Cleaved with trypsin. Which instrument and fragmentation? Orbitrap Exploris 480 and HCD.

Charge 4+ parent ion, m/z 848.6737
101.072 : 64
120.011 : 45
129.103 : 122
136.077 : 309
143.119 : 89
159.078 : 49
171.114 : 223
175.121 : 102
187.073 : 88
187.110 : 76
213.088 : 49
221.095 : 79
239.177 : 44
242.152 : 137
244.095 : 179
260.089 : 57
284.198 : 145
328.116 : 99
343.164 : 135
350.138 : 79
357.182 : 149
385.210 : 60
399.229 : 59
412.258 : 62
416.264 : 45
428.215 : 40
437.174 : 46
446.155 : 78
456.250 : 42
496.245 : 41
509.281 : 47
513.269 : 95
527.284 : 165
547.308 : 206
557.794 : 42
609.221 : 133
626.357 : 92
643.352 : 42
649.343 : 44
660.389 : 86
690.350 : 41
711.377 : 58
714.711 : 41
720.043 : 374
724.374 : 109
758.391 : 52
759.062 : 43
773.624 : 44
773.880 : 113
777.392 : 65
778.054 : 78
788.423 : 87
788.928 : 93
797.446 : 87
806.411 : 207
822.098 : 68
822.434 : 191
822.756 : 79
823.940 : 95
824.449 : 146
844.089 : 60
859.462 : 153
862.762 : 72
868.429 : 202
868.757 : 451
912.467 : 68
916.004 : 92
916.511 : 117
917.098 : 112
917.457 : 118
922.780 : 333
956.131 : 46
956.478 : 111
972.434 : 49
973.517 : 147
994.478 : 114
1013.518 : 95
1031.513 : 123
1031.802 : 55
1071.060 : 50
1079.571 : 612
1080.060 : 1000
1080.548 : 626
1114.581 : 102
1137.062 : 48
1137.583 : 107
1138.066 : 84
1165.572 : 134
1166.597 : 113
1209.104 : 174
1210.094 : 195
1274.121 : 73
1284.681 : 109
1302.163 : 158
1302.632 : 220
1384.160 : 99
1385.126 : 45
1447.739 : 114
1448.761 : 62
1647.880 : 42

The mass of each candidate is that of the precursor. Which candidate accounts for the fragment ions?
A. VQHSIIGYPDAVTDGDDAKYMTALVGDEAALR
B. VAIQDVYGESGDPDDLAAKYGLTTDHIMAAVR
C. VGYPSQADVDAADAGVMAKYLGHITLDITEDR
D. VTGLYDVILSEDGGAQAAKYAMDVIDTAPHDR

B
b and y ion matches: 3 for A, 34 for B, 1 for C and 1 for D.

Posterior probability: 0.99
Ions assigned:
* 101.072 = imm Q
* 136.077 = imm Y
* 143.119 = a2
* 159.078 = internal GE-CO
* 171.114 = b2
* 175.121 = y1
* 187.073 = internal GE
* 213.088 = internal DP
* 221.095 = internal YG
* 242.152 = internal IQ
* 244.095 = internal QD
* 260.089 = internal SGD
* 284.198 = b3
* 328.116 = internal DPD
* 343.164 = internal QDV
* 350.138 = internal YGE
* 357.182 = internal IQD
* 399.229 = y7^2
* 412.258 = b4
* 416.264 = y4
* 428.215 = internal AIQD
* 456.250 = internal IQDV
* 509.281 = b5-H2O
* 527.284 = b5
* 547.308 = y5
* 557.794 = y10^2
* 626.357 = b6
* 643.352 = y6-NH3
* 649.343 = y18^3
* 660.389 = y6
* 720.043 = y20^3
* 724.374 = y13^2
* 758.391 = y21^3
* 777.392 = y22^3
* 788.423 = y14^2
* 788.928 = y14^2 M+1
* 797.446 = y7
* 806.411 = y23^3
* 823.940 = y15^2
* 824.449 = y15^2 M+1
* 859.462 = y16^2
* 868.429 = y25^3
* 868.757 = y25^3 M+1
* 912.467 = y8
* 916.004 = y17^2
* 916.511 = y17^2 M+1
* 922.780 = y26^3
* 973.517 = y18^2
* 1013.518 = y9
* 1071.060 = y20-NH3^2
* 1079.571 = y20^2
* 1114.581 = y10
* 1137.062 = y21^2
* 1165.572 = y22^2
* 1209.104 = y23^2
* 1284.681 = y12
* 1447.739 = y13